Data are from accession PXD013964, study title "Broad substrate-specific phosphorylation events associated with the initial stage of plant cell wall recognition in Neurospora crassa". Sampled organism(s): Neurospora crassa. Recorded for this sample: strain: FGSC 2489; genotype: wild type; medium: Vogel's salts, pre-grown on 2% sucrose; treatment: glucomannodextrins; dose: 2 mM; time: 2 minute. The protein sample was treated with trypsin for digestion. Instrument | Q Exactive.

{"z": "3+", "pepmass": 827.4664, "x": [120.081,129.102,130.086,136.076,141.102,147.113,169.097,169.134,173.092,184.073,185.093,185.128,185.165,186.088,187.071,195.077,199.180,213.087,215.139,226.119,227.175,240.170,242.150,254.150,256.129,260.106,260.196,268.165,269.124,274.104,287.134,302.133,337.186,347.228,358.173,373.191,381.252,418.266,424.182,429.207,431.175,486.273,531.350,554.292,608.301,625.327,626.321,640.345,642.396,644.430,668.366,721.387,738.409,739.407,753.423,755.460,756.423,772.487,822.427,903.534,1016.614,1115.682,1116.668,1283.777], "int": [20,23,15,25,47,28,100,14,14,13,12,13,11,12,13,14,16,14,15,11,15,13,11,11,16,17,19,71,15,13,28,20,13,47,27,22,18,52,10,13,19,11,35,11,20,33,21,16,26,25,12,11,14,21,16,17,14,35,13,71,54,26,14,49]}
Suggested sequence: ATNAATLLGESPAPAVLMQILASLK (99%)
Modifications: none | Mass error: +2.2 ppm | Share of listed intensity explained: 79% | Bond coverage: 16 of 24 | Protein: Serine palmitoyltransferase 2 (NCU00447, Q7RXZ7) | Protein positions: 469-493 | Organism: Neurospora crassa
Peak assignments: {"169.097": "int PA", "903.534": "y8", "268.165": "int PAV", "1016.614": "y9", "418.266": "y4", "1283.777": "y12", "347.228": "y3", "141.102": "int PA-CO", "531.350": "y5", "772.487": "y7", "625.327": "b7-H2O", "287.134": "b3", "147.113": "y1", "358.173": "b4", "642.396": "y12++", "1115.682": "y10", "644.430": "y6", "129.102": "y1-H2O", "373.191": "int LMQ", "739.407": "b8-NH3", "626.321": "b7-NH3", "260.196": "y2", "260.106": "int MQ", "755.460": "y7-NH3", "256.129": "int SPA", "640.345": "int PAVLMQ", "199.180": "int LL-CO", "227.175": "int LL", "269.124": "b3-H2O", "130.086": "y1-NH3", "215.139": "int TL", "738.409": "b8-H2O", "756.423": "b8", "173.092": "b2", "185.128": "int LA", "429.207": "b5", "274.104": "int GES", "337.186": "int PAPA", "187.071": "int GE", "186.088": "int NA", "185.093": "int SP", "486.273": "int LMQI", "242.150": "int QI"}